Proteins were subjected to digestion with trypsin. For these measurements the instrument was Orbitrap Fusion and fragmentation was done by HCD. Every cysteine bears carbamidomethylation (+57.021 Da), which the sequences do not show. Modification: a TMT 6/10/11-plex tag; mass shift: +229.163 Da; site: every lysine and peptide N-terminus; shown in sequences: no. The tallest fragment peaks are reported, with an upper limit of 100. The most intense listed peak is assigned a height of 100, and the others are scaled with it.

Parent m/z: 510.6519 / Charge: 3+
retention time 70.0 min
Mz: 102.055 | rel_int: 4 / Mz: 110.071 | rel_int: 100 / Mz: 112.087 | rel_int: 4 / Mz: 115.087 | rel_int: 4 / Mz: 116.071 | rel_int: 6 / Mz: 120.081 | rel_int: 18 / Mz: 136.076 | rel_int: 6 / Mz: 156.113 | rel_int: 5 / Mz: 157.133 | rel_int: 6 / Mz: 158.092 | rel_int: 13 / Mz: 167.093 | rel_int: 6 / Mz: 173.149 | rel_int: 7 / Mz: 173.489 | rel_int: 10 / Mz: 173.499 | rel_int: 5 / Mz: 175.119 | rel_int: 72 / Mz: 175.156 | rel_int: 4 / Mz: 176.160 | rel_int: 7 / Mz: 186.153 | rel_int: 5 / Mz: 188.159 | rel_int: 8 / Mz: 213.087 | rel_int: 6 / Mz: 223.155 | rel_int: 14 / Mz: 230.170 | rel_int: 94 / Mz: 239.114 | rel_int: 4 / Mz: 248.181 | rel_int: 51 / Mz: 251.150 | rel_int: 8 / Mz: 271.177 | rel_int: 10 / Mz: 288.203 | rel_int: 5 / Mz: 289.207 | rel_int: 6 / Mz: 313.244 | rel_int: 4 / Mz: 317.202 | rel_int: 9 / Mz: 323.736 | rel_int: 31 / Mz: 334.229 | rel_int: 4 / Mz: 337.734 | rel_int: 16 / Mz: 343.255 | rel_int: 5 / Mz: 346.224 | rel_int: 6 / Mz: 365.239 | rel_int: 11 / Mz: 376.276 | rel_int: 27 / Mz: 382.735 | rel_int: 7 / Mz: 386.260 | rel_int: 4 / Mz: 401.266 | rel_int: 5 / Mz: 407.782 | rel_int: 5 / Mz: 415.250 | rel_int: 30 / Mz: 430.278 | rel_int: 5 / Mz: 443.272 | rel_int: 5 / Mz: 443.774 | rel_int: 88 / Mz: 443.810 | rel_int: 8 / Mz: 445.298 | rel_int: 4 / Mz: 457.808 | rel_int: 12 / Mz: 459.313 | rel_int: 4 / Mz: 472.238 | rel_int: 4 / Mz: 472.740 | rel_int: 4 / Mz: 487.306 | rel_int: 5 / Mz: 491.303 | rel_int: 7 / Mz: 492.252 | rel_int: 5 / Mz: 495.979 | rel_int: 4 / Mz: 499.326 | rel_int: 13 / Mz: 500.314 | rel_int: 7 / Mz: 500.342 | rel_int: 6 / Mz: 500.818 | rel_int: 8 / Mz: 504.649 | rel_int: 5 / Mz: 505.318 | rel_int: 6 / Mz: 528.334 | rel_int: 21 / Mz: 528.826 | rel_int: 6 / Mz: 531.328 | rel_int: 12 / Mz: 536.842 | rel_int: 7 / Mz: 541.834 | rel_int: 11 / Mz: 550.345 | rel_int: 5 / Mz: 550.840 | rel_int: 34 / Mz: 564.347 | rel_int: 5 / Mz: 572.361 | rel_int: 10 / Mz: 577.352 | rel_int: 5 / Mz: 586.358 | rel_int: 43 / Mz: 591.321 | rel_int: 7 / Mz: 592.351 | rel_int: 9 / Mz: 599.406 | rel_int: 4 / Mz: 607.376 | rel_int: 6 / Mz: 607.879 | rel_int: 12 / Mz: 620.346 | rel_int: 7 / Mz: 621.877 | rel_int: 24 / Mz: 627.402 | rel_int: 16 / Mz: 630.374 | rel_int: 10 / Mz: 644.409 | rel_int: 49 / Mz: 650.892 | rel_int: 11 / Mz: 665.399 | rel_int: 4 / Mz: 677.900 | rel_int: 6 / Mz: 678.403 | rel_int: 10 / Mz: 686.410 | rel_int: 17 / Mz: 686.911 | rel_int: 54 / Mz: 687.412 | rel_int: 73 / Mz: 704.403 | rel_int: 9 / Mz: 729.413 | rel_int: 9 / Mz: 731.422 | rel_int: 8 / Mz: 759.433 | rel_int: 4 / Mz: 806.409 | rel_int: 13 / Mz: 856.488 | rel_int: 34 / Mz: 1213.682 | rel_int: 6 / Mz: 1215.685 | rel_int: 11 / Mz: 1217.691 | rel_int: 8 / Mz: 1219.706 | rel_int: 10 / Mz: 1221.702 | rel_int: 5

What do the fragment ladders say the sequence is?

Precursor m/z 510.6519, charge 3+, neutral mass 1528.934 Da.

Here is the y series, read from the C-terminus and starting from water plus a proton (19.018):
y1 175.119: +156.101 = R
y2 288.203: +113.084 = L/I
y4 430.278: +142.075 = tentatively A + A
y5 531.328: +101.050 = T
y6 644.409: +113.081 = L/I
y7 759.433: +115.024 = D
y8 856.488: +97.055 = P
MH+ minus the last y ion: 673.45 = perhaps K(+229.16) + S, after taking off the terminal +229.16 (order unknown)

These steps get as far as (673.45 Da)PDLT(142.075 Da)LR, leaving the gaps open. I and L are not distinguished.

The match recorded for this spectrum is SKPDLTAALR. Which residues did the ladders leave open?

673.45: (tmt)-SK(tmt), 673.453 by calculation
142.075: AA, 142.074 by calculation
Whole peptide: calculated 1528.934 Da, measured 1528.934.

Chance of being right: 99%
Fragment matches:
y1	175.119
y2	288.203
y4	430.278
y5	531.328
y6	644.409
y7	759.433
y8	856.488
y9++	607.376
b1	317.202
b2++	337.734
b3++	386.260
b4++	443.774
b5++	500.314
b6++	550.840
b7++	586.358
b8++	621.877
y1-NH3	158.092
y2-NH3	271.177
b6-H2O++	541.834
b7-H2O++	577.352
a1	289.207
p-H2O+++	504.649
immonium R-NH3	112.087
cleaved tag	230.170
b5++ iso1	500.818